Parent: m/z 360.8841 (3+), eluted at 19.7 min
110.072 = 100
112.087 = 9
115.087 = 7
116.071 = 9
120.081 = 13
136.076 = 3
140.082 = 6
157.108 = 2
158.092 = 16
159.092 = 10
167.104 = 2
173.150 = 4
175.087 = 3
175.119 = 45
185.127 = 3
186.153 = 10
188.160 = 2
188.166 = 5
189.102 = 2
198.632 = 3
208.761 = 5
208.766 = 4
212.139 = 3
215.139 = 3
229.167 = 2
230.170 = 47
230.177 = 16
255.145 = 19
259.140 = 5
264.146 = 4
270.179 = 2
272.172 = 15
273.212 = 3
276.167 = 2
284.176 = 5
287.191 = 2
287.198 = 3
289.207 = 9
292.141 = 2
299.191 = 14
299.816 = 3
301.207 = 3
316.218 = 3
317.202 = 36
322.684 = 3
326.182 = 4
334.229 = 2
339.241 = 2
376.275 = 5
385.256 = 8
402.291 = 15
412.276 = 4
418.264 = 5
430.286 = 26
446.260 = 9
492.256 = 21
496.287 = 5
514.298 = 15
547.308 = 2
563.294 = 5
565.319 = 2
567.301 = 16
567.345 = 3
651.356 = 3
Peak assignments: {"110.072": "immonium H", "112.087": "immonium R-NH3", "157.108": "y1-H2O", "158.092": "y1-NH3", "175.119": "y1", "230.170": "cleaved tag", "255.145": "y2-NH3", "272.172": "y2", "284.176": "b3++", "289.207": "a1", "317.202": "b1", "326.182": "y5++", "385.256": "y3", "402.291": "a2", "412.276": "b2-H2O", "430.286": "b2", "496.287": "y4-H2O", "514.298": "y4", "567.345": "b3", "651.356": "y5"}
Candidate: [TMT6plex]-SIHEIPR - 99%
Mods: a TMT 6/10/11-plex tag on the N-terminus | Calculated mass: 1079.6290 Da | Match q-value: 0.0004 | Observed mass: 1079.630 Da | Stretches of unproven order: none

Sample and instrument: The sample material stems from Homo sapiens. Cleavage enzyme: trypsin. Recorded with HCD fragmentation (instrument: Q Exactive HF).